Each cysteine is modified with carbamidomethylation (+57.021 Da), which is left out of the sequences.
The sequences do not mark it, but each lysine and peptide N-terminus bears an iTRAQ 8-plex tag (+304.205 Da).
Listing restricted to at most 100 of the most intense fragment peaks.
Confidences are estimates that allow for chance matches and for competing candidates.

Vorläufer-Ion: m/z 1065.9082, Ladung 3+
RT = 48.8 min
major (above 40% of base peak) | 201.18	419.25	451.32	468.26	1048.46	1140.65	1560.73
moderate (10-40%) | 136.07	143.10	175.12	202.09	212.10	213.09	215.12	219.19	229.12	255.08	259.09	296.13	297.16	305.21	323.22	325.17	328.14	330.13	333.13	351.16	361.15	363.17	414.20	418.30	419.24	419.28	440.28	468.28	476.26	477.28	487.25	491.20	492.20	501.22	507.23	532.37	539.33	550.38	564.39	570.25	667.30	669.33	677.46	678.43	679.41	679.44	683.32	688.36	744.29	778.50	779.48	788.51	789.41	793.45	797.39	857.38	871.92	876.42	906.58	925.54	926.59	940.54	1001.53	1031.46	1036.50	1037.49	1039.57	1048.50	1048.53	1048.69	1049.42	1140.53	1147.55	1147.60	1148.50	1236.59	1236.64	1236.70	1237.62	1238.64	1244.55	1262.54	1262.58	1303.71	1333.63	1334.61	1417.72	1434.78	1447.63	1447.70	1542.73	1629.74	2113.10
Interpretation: YPLN[+0.9840]EDLLTDTPNINEAATQLIK 25%
Neutral mass: 3194.703 Da
Labelled peaks: 136.07 -> immonium Y | 440.28 -> a_1 | 451.32 -> y_1 | 468.28 -> b_1 | 564.39 -> y_2 | 788.51 -> y_4-NH3 | 793.45 -> b_4 | 906.58 -> y_5 | 1037.49 -> b_6

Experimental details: Species sampled: Arachis hypogaea. Experimental condition: run type: fraction series; material: shell; extract: high-pH reversed-phase peptide fraction; itraq channels: mixed treatment conditions. Digest: trypsin. The instrument in this experiment was TripleTOF 5600.